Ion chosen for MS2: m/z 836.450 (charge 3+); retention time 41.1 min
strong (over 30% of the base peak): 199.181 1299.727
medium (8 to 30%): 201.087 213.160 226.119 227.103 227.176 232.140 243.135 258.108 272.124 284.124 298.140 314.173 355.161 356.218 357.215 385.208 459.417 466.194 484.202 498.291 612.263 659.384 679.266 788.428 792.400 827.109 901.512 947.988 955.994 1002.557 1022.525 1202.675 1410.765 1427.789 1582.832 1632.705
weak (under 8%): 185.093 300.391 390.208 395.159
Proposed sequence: LLEAAVGPEAEQPSITIEAVKEGR - confident
Chemical formula: C109H183N29O38; Calculated mass: 2506.3279 Da; Explained intensity: 77%; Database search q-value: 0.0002; Protein: Ribosome maturation factor RimP (rimP, Q8KFT3); Location: 124-147; Order taken from the database: G7-E11, S14-I15, A19-E22, G23-R24
Matched peaks:
int. PS: 185.093
a2: 199.181
int. EA: 201.087
int. QP: 226.119
int. PE: 227.103
b2: 227.176
y2: 232.140
int. LE: 243.135
int. EQ: 258.108
int. EAA: 272.124
int. GPE: 284.124
int. PEA: 298.140
int. LEA: 314.173
int. EQP: 355.161
b3: 356.218
int. VKE: 357.215
int. LEAA: 385.208
b5: 498.291
y6: 659.384
y7: 788.428
y8: 901.512
y18^2+: 955.994
y9: 1002.557
y11: 1202.675
y12: 1299.727
y13-NH3: 1410.765
y13: 1427.789

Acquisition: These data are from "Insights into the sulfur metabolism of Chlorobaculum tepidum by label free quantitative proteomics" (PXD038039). This one is from Chlorobaculum tepidum TLS. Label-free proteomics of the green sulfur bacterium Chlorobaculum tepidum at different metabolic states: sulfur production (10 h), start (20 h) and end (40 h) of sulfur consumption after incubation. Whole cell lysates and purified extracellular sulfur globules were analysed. Cleavage enzyme: trypsin. The experiment used HCD for fragmentation.